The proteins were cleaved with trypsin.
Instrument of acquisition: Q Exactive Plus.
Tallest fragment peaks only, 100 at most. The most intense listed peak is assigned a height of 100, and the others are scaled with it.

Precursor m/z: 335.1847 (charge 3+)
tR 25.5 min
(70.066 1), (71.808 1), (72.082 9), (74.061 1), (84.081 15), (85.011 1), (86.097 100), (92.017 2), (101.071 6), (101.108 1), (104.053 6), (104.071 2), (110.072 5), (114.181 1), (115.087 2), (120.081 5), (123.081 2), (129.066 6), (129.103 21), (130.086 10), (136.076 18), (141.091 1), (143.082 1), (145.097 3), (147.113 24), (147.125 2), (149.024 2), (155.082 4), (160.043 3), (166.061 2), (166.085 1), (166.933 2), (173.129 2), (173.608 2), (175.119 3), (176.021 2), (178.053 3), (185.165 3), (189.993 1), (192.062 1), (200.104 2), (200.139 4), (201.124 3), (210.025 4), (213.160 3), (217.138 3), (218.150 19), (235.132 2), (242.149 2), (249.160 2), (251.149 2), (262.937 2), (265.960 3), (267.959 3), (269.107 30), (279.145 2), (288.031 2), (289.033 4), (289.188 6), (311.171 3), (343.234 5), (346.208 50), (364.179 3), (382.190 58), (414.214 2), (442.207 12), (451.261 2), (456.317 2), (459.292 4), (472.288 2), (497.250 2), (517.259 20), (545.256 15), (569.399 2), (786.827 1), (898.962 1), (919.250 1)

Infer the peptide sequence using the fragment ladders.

Precursor: m/z 335.1847; charge: 3+; neutral mass: 1002.532 Da.

y series from the C-terminal end, starting value H2O + H+ (19.018):
y1 147.113: +128.095 = K
y2 218.150: +71.037 = A
y3 289.188: +71.038 = A
y4 346.208: +57.020 = G
y5 459.292: +113.084 = L/I
Going from the last y ion to the whole peptide (MH+): 544.25 = unidentified residues

b-ion ladder, read starting at the N-terminus, from a single proton (1.007):
b2 269.107: +268.100 = possibly H + M
b3 382.190: +113.083 = L/I
b4 545.256: +163.066 = Y

From these steps alone: [gap 268.100]LYLGAAK. L is written for L/I.

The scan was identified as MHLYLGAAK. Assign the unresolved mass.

268.100 = MH (calculated 268.099)
Its calculated mass is 1002.532 Da, and the precursor gives 1002.532.

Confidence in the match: high
Labelled peaks: 74.061 is y1++, 84.081 is imm. K-NH3, 86.097 is imm. L/I, 101.071 is internal GA-CO, 101.108 is imm. K, 104.053 is imm. M, 110.072 is imm. H, 115.087 is internal AA-CO, 129.066 is internal GA, 129.103 is y1-H2O, 130.086 is y1-NH3, 136.076 is imm. Y, 143.082 is internal AA, 145.097 is y3++, 147.113 is y1, 173.608 is y4++, 200.104 is internal GAA, 200.139 is y2-H2O, 201.124 is y2-NH3, 218.150 is y2, 242.149 is internal LGA, 251.149 is internal HL, 269.107 is b2, 289.188 is y3, 346.208 is y4, 364.179 is b3-H2O, 382.190 is b3, 414.214 is internal HLY, 459.292 is y5, 517.259 is a4, 545.256 is b4